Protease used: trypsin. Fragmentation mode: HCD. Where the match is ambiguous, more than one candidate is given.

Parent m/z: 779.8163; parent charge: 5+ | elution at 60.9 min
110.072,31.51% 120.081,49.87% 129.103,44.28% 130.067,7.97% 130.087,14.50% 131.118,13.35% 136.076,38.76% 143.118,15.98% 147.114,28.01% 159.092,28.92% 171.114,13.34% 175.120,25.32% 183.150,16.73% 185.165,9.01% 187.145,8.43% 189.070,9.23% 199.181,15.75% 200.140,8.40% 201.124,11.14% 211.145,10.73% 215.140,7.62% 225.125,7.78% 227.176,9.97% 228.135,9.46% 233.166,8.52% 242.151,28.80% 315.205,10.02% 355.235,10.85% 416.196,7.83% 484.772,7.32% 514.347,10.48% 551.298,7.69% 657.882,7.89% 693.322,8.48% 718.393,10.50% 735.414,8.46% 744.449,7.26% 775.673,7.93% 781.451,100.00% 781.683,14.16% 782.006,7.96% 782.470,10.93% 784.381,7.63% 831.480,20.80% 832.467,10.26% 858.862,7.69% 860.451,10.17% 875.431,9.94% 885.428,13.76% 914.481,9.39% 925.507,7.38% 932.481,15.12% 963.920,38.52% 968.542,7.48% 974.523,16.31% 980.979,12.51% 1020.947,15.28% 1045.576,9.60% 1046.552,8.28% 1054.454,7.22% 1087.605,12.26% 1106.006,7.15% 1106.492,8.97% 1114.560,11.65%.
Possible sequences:
#1 IQLISSHGHQILVELDDFSQAKPDAIAHSAANIISR (90%)
Modified residues: none | Molecular formula: C171H276N50O54 | Theoretical neutral mass: 3894.0388 Da | Matched intensity: 24% | Residues whose order the peaks leave open: I1-Q2, I4-Q10, I11-F18, S19-K22, P23-A27, A30-S35
Explained peaks: 175.120 is y1+ +R; 744.449 is y7+; 831.480 is y8+ +S; 968.542 is y9+ +H; 484.772 is y9++; 718.393 is y14++; 925.507 is y18++; 242.151 is b2+ +IQ; 355.235 is b3+ +L; 551.298 is b10++; 225.125 is b2-NH3+; 974.523 is precursor++++; 110.072 is imm. H; 120.081 is imm. F